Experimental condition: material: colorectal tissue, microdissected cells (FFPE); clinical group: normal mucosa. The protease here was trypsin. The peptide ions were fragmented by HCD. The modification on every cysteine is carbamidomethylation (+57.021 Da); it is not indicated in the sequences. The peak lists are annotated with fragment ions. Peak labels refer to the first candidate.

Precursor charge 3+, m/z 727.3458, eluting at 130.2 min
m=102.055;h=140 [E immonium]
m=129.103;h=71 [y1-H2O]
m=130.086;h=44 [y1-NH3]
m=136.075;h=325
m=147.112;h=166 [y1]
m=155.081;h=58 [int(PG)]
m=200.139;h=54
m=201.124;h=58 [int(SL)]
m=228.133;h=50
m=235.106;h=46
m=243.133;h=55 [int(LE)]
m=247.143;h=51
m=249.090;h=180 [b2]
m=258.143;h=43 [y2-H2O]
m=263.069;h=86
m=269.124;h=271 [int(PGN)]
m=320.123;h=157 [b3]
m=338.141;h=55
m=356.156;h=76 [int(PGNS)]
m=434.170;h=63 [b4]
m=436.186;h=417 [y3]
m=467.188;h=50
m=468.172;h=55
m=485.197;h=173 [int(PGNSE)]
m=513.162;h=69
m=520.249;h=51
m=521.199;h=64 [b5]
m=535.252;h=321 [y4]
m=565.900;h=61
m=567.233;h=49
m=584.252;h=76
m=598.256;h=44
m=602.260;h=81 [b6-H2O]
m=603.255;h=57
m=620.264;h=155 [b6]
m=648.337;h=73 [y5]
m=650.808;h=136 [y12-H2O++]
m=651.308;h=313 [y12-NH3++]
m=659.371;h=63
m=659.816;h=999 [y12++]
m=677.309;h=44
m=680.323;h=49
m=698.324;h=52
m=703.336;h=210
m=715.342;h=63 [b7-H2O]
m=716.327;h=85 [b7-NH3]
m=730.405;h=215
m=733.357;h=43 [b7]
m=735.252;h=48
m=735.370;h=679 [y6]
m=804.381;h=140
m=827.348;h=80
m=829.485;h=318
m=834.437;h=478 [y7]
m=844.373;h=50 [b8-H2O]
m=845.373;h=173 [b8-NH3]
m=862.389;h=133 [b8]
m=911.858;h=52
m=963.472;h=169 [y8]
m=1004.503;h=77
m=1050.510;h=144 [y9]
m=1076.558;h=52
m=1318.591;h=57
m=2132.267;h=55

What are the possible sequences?
M(ox)TANSVLEPGNSEVSLVCEK 99%

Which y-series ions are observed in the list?
y1, y3, y4, y5, y6, y7, y8, y9 and y12.

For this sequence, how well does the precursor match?
theoretical_mz=727.3452; error=+0.9 ppm.